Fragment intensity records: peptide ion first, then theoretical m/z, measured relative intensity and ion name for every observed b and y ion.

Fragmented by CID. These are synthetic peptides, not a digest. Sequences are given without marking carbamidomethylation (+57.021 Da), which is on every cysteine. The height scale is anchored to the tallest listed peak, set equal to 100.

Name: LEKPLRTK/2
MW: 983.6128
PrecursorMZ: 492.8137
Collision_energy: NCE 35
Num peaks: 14
243.134 7 b2
248.160 2 y2
307.703 4 y5²⁺
371.750 63 y6²⁺
404.262 2 y3
419.761 2 b7²⁺
436.272 8 y7²⁺
468.282 2 b4
517.346 2 y4
581.366 1 b5
614.398 100 y5
737.467 2 b6
742.493 16 y6
838.515 4 b7

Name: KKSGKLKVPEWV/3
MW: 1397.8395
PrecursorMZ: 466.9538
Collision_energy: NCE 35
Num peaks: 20
257.197 3 b2
265.176 2 b5²⁺
304.166 10 y2
321.719 2 b6²⁺
344.229 3 b3
385.766 3 b7²⁺
401.251 3 b4
435.300 9 b8²⁺
483.827 2 b9²⁺
528.316 4 y9²⁺
529.346 3 b5
530.261 5 y4
548.348 29 b10²⁺
571.832 4 y10²⁺
629.329 1 y5
635.880 22 y11²⁺
641.388 74 b11²⁺
642.430 100 b6
757.424 1 y6
870.508 2 y7

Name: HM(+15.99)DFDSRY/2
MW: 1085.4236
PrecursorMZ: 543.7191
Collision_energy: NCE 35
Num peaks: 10
182.081 2 y1
285.102 10 b2
400.129 6 b3
425.214 100 y3
453.182 15 b7²⁺
475.190 6 y7²⁺
662.224 60 b5
687.310 10 y5
802.337 25 y6
949.372 15 y7